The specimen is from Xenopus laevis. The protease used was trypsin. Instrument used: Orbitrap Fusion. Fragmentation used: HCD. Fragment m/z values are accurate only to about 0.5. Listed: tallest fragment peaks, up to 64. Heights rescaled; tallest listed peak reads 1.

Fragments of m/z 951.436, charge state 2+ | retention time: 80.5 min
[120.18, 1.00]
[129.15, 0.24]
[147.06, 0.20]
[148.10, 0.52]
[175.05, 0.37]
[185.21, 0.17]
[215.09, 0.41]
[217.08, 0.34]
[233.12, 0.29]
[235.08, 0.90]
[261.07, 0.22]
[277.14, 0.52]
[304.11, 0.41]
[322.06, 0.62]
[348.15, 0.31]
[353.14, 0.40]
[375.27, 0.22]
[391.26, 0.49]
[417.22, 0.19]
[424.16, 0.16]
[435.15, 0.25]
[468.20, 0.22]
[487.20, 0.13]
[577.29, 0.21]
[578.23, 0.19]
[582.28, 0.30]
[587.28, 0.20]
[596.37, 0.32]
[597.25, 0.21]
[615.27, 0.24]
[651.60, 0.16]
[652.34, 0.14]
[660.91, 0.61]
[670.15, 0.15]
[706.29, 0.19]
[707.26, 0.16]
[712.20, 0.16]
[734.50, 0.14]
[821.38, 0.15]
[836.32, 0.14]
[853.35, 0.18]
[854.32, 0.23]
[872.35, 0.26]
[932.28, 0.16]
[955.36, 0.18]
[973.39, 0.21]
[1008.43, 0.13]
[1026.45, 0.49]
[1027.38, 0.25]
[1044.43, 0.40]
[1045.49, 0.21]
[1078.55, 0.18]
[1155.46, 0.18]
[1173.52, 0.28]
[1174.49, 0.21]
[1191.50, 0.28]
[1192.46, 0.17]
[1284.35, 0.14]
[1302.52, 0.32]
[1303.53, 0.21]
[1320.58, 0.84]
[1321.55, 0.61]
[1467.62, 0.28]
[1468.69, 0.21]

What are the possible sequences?
ELQDEKETAFEFLSSE
Match confidence: 99%

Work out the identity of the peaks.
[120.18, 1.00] F immonium
[129.15, 0.24] n/a
[147.06, 0.20] n/a
[148.10, 0.52] y1
[175.05, 0.37] n/a
[185.21, 0.17] n/a
[215.09, 0.41] a2
[217.08, 0.34] y2-H2O
[233.12, 0.29] n/a
[235.08, 0.90] y2
[261.07, 0.22] n/a
[277.14, 0.52] n/a
[304.11, 0.41] y3-H2O
[322.06, 0.62] y3
[348.15, 0.31] n/a
[353.14, 0.40] b3-H2O
[375.27, 0.22] n/a
[391.26, 0.49] n/a
[417.22, 0.19] y4-H2O
[424.16, 0.16] n/a
[435.15, 0.25] y4
[468.20, 0.22] b4-H2O
[487.20, 0.13] b8²⁺
[577.29, 0.21] n/a
[578.23, 0.19] n/a
[582.28, 0.30] y5
[587.28, 0.20] a5
[596.37, 0.32] b10²⁺
[597.25, 0.21] n/a
[615.27, 0.24] b5
[651.60, 0.16] n/a
[652.34, 0.14] n/a
[660.91, 0.61] b11²⁺
[670.15, 0.15] n/a
[706.29, 0.19] n/a
[707.26, 0.16] n/a
[712.20, 0.16] n/a
[734.50, 0.14] b12²⁺
[821.38, 0.15] y14-H2O²⁺
[836.32, 0.14] n/a
[853.35, 0.18] n/a
[854.32, 0.23] b7-H2O
[872.35, 0.26] b7
[932.28, 0.16] n/a
[955.36, 0.18] b8-H2O
[973.39, 0.21] b8
[1008.43, 0.13] n/a
[1026.45, 0.49] b9-H2O
[1027.38, 0.25] n/a
[1044.43, 0.40] b9
[1045.49, 0.21] b9+i
[1078.55, 0.18] n/a
[1155.46, 0.18] n/a
[1173.52, 0.28] b10-H2O
[1174.49, 0.21] n/a
[1191.50, 0.28] b10
[1192.46, 0.17] b10+i
[1284.35, 0.14] n/a
[1302.52, 0.32] b11-H2O
[1303.53, 0.21] n/a
[1320.58, 0.84] b11
[1321.55, 0.61] b11+i
[1467.62, 0.28] b12
[1468.69, 0.21] b12+i

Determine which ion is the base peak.
m/z 120.18 is identified as F immonium, representing the immonium ion of phenylalanine.

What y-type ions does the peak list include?
y1, y2, y3, y4 and y5.

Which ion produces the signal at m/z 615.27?
Identity of m/z 615.27: b5 - the first 5 residues (ELQDE), charge 1+.

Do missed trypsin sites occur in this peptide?
1 in total, after K6.